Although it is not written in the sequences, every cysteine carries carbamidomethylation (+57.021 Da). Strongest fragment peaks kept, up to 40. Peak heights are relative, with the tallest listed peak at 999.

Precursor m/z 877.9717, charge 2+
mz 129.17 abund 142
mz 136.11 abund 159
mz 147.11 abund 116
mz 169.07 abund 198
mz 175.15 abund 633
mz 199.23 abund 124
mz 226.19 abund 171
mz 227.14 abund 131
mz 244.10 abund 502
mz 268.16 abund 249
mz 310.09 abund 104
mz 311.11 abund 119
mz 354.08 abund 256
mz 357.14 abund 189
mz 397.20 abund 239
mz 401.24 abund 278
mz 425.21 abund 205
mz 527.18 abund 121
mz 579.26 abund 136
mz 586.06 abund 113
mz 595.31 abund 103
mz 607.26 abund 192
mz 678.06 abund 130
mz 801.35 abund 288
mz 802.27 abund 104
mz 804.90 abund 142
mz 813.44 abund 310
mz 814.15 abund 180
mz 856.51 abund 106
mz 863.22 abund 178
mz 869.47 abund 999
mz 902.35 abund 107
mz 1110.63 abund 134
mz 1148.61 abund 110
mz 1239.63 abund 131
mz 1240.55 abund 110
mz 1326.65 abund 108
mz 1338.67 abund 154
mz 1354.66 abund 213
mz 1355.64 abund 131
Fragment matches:
| m/z | ion |
|---|---|
| 175.15 | y1 |
| 244.10 | b2 |
| 813.44 | y14++ |
| 401.24 | y3 |
| 1354.66 | b12 |
| 607.26 | b5 |
| 357.14 | b3 |
| 226.19 | b2-H2O |
| 579.26 | a5 |
| 1110.63 | b10-H2O |
| 1355.64 | b12 isotope |
| 678.06 | b12++ |
| 1148.61 | y10 |
| 1326.65 | a12 |
Candidate: ENIVEAIIHSPELIR + a sodium ion in place of a proton (+21.982 Da) (site open), high, 90%
From protein: Importin-7 (IPO7, O95373); Residues: 93-107

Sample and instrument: Organism: Homo sapiens. Proteolytic enzyme: trypsin. Mass spectrometer Q Exactive HF, fragmentation HCD. Fragment tolerance: 0.5 m/z.